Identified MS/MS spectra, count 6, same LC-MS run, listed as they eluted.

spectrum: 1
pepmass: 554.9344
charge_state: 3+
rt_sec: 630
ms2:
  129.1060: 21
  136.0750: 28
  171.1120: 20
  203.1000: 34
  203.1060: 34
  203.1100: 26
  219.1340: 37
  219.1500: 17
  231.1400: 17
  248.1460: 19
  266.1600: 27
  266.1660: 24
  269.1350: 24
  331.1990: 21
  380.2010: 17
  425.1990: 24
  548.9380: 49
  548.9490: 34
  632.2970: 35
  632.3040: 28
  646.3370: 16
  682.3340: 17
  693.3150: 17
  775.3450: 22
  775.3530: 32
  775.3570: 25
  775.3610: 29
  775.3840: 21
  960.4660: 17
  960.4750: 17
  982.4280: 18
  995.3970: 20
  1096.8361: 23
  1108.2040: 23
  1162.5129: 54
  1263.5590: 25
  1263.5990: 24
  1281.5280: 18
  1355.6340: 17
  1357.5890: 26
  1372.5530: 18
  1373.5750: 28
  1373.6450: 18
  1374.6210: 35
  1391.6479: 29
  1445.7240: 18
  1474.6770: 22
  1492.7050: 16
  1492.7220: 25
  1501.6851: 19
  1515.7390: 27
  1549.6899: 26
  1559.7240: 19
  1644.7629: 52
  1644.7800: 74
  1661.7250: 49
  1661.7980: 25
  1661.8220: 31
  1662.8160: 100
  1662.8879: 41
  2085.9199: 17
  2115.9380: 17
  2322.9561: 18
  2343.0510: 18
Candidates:
  LGTQTYTCNVNHKPS | 85%
Molecular formula: C70H111N21O24S
Explained intensity: 28%
Species: Homo sapiens
Ion assignments:
- y10, 1162.5129
- p-H2O 3+, 548.9380
- y11 2+, 632.2970
- y12-NH3, 1374.6210
- y2, 203.1000
- y12, 1391.6479
- immonium Y, 136.0750
- y14, 1549.6899
- y11, 1263.5590
- y14 2+, 775.3570
- y13-H2O, 1474.6770
- y3, 331.1990
- b2, 171.1120
- y12-H2O, 1373.6450
- b9, 982.4280
- int. NHK, 380.2010
- b6-H2O, 646.3370
- y13, 1492.7050

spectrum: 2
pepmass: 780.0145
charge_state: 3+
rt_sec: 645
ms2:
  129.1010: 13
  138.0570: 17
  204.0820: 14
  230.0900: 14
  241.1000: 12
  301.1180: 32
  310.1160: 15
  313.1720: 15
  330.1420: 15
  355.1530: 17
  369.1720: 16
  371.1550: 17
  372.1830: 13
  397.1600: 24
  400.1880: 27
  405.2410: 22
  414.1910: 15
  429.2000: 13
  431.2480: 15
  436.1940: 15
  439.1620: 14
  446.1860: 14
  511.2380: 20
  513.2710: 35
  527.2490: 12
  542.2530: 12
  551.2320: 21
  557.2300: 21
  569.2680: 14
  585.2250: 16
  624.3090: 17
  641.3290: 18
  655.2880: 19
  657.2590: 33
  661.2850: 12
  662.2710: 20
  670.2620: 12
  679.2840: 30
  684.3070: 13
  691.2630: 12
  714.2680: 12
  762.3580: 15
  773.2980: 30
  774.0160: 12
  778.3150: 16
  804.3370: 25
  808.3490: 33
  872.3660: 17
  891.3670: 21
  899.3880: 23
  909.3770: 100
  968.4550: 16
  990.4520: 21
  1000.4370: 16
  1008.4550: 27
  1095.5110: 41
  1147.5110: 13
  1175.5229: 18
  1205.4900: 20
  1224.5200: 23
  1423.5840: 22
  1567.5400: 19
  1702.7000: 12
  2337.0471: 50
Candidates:
  VDNALQSGNSQESVTEQDSKDS | 99%
Molecular formula: C91H148N28O44
Explained intensity: 45%
Ion assignments:
- y8, 909.3770
- y10, 1095.5110
- b5, 513.2710
- y7, 808.3490
- int. DNA, 301.1180
- y6, 679.2840
- y9, 1008.4550
- b4, 400.1880
- b9, 899.3880
- y11, 1224.5200
- y9-H2O, 990.4520
- y8-H2O, 891.3670
- y5, 551.2320
- y6-NH3, 662.2710
- b6, 641.3290
- b6-NH3, 624.3090
- b10-H2O, 968.4550
- y4, 436.1940
- int. NSQ, 330.1420
- y8-H2O 2+, 446.1860
- a4, 372.1830
- p-H2O 3+, 774.0160
- y6-H2O, 661.2850

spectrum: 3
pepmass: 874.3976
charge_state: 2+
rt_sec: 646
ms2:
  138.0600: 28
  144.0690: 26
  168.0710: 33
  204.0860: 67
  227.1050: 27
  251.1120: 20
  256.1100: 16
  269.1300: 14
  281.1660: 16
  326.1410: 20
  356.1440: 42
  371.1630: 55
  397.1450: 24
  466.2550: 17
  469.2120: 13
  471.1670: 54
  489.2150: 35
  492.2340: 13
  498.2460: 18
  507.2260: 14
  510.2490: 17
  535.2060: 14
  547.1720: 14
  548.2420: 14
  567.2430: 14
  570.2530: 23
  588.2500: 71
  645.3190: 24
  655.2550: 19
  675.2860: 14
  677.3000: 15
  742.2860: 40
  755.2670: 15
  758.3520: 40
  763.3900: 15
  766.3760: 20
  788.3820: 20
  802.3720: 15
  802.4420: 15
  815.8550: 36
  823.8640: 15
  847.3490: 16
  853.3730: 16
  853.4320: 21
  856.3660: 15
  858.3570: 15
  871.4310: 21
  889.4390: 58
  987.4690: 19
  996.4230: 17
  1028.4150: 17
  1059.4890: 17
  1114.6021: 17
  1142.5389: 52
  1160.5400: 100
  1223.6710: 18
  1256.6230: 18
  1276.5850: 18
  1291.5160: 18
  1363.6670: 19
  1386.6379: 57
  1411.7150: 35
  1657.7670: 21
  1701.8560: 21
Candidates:
  TPGESKTTSPSSPEEDV | 99%
Molecular formula: C71H114N18O33
Explained intensity: 39%
Species: Homo sapiens
Ion assignments:
- b12, 1160.5400
- y5, 588.2500
- b9, 889.4390
- b14, 1386.6379
- int. PEED, 471.1670
- b12-H2O, 1142.5389
- int. PEE, 356.1440
- b15 2+, 758.3520
- b16 2+, 815.8550
- y5-H2O, 570.2530
- b9-H2O, 871.4310
- y13, 1363.6670
- y12, 1276.5850
- b8, 802.3720
- y16 2+, 823.8640
- y6, 675.2860

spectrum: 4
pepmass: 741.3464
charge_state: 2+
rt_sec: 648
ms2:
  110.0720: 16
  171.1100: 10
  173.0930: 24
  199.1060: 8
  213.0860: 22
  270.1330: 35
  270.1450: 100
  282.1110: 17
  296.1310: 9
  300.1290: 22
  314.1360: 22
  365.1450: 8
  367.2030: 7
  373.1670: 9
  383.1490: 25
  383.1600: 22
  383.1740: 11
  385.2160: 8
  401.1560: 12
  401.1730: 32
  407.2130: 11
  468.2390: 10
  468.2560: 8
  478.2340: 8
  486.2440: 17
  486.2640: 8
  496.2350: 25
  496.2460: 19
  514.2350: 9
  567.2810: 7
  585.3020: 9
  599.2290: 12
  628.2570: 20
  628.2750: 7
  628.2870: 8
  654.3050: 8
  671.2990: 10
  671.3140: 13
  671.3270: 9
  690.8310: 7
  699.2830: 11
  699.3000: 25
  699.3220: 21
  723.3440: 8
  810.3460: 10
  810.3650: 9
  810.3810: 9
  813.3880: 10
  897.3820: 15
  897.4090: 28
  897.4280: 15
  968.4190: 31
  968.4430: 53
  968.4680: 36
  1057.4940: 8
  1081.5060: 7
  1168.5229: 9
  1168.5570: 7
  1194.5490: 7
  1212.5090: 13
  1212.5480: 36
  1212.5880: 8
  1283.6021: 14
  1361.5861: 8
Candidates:
  TPDSIASSSSAAHPPG | 99%
Molecular formula: C61H96N18O25
Explained intensity: 52%
Species: Homo sapiens
Ion assignments:
- y3, 270.1450
- y11, 968.4430
- b13, 1212.5480
- b4, 401.1730
- y10, 897.4090
- b5-H2O, 496.2350
- y2, 173.0930
- b4-H2O, 383.1600
- b3, 314.1360
- int. PD, 213.0860
- immonium H, 110.0720
- y14, 1283.6021
- y4, 407.2130
- a2, 171.1100
- y9, 810.3810
- b3-H2O, 296.1310
- a4, 373.1670
- b6, 585.3020
- b5, 514.2350
- a5, 486.2640
- b2, 199.1060
- y8, 723.3440
- b12-H2O, 1057.4940
- b7-H2O, 654.3050
- y5, 478.2340
- b6-H2O, 567.2810
- b13-H2O, 1194.5490
- y13, 1168.5570
- y15 2+, 690.8310
- y12, 1081.5060

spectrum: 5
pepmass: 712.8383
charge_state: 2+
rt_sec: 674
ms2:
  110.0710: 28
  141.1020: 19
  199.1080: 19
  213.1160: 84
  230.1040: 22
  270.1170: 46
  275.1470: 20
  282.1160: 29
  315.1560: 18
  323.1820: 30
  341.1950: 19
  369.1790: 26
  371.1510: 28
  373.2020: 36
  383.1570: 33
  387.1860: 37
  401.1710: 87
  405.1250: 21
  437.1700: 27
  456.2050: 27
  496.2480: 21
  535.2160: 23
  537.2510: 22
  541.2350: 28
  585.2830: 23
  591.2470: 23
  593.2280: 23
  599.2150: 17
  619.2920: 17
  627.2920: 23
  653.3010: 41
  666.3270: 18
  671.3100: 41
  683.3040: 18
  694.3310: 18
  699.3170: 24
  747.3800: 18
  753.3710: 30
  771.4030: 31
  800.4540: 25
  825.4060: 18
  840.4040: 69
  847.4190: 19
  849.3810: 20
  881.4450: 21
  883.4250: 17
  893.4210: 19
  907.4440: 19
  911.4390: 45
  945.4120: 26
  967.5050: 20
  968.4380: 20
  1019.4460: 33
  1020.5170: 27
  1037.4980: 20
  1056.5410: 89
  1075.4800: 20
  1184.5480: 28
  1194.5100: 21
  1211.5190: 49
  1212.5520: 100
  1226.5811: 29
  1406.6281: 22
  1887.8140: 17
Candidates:
  TPDSIASSSSAAHPP | 98%
Molecular formula: C59H93N17O24
Explained intensity: 41%
Species: Homo sapiens
Ion assignments:
- b13, 1212.5520
- b4, 401.1710
- y2, 213.1160
- y9, 840.4040
- y10, 911.4390
- y14-H2O 2+, 653.3010
- int. DSIA, 387.1860
- b4-H2O, 383.1570
- y8, 753.3710
- y13, 1226.5811
- a13, 1184.5480
- immonium H, 110.0710
- y10 2+, 456.2050
- b6, 585.2830
- b13-H2O, 1194.5100
- b5-H2O, 496.2480
- b12, 1075.4800
- b2, 199.1080
- y10-H2O, 893.4210
- y7, 666.3270

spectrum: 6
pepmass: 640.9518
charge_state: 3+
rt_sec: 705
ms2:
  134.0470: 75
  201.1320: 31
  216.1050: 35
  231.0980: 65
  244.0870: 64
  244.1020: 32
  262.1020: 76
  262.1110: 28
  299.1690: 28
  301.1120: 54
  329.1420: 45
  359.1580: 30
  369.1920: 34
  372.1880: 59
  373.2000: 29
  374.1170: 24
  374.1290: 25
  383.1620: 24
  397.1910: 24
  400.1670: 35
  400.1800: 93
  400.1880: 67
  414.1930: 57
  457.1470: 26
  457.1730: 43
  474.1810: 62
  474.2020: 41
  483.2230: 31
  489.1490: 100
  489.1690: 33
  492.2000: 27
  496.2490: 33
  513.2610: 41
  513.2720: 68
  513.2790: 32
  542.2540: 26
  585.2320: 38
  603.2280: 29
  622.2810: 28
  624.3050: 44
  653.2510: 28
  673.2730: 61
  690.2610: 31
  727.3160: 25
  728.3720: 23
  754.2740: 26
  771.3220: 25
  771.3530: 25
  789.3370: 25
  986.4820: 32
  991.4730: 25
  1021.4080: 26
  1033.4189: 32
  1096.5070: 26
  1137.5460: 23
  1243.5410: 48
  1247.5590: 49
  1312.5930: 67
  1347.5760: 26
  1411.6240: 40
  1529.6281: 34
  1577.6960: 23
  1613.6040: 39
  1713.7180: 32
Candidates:
  VDNALQSGNSQESVTEQD | 99%
Molecular formula: C75H121N23O36
Explained intensity: 42%
Ion assignments:
- b4, 400.1800
- y2, 262.1020
- y1, 134.0470
- b5, 513.2720
- b13-H2O, 1312.5930
- y2-H2O, 244.0870
- y4-H2O, 474.1810
- a4, 372.1880
- int. DNA, 301.1120
- b12, 1243.5410
- b3, 329.1420
- b6-NH3, 624.3050
- b14-H2O, 1411.6240
- b5-NH3, 496.2490
- b10, 986.4820
- int. TEQ, 359.1580
- int. NAL, 299.1690
- y4, 492.2000
- b11-H2O, 1096.5070
- y7-H2O, 789.3370
- y3-NH3, 374.1170
- b4-NH3, 383.1620
- b7, 728.3720

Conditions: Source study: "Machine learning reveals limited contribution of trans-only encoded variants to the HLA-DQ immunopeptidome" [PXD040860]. This one is from Homo sapiens. Recorded for this sample: run type: fraction series; strain: IHW09052; material: HLA-homozygous B lymphoblastoid cells; medium: RPMI with 15% fetal bovine serum and sodium pyruvate; extract: HLA-DQ-bound peptides (SPVL3 antibody affinity eluate); fraction: RP-HPLC fraction 16. These peptides were analyzed without prior protease digestion. Instrument | TripleTOF 5600.